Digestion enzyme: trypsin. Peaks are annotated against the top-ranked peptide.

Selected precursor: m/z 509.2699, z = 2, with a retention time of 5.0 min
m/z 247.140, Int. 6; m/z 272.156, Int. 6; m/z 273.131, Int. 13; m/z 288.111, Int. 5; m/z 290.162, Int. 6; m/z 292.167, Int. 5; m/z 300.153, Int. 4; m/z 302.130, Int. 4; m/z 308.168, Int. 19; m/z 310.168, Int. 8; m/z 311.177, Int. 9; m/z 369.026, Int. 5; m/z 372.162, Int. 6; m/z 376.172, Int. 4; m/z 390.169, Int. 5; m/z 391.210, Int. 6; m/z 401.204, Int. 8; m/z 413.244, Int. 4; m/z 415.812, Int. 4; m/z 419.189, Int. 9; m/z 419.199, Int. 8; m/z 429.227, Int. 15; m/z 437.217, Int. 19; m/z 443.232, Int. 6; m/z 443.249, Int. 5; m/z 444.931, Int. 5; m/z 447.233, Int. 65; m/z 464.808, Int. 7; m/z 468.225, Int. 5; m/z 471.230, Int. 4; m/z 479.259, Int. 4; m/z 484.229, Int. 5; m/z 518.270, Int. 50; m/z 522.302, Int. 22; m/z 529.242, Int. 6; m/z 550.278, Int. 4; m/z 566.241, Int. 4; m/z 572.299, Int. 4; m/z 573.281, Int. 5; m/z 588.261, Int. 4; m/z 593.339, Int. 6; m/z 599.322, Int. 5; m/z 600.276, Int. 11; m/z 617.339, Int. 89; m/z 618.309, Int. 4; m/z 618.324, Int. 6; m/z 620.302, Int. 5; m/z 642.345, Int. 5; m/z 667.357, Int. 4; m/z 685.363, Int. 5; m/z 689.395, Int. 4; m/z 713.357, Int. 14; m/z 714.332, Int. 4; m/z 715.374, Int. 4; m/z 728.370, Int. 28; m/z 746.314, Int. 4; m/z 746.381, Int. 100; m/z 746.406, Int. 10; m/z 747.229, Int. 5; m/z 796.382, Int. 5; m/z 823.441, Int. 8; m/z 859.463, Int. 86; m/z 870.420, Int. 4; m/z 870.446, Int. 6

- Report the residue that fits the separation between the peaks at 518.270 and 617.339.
  The distance between the peaks is 99.069, which fits the residue mass of valine (V), 99.068.

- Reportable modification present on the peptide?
  Negative.

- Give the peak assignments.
  447.233 (y3 +HYK); 518.270 (y4 +A); 617.339 (y5 +V); 746.381 (y6 +E); 859.463 (y7 +L); 401.204 (b4); 292.167 (y2-H2O); 728.370 (y6-H2O); 300.153 (internal EVA); 308.168 (internal VAH); 471.230 (internal VAHY)

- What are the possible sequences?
  SALEVAHYK (0.99)

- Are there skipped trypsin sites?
  None present.

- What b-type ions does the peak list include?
  b4.

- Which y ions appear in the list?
  y3, y4, y5, y6 and y7.